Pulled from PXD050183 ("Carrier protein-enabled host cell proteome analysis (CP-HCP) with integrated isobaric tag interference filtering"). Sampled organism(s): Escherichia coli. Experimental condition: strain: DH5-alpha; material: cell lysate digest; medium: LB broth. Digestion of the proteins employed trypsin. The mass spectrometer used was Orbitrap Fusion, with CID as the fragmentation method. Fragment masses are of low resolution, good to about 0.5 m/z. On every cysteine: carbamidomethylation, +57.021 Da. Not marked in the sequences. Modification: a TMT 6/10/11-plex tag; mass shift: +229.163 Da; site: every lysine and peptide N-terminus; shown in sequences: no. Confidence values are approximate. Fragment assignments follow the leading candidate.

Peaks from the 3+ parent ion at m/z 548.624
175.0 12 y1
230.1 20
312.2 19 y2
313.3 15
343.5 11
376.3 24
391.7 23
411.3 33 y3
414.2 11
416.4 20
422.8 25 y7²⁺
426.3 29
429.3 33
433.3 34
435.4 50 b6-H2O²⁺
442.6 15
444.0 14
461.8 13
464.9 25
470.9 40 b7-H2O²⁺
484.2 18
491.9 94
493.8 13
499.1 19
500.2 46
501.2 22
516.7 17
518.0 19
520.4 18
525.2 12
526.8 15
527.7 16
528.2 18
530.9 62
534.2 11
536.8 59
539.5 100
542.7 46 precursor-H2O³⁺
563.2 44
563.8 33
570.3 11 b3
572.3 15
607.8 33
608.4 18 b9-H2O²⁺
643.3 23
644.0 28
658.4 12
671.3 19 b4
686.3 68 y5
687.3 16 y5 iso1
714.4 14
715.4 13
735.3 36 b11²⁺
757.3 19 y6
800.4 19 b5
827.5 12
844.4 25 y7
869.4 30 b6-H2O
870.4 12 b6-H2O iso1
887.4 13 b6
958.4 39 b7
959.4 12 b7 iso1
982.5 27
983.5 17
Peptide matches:
#1 WPGTESAFQVHR (0.99)
PTMs: only the fixed ones; Formula: C72[13C]4H111N20[15N]O20; Protein: Uncharacterized N-acetyltransferase YhbS (yhbS, P63419); Species: Escherichia coli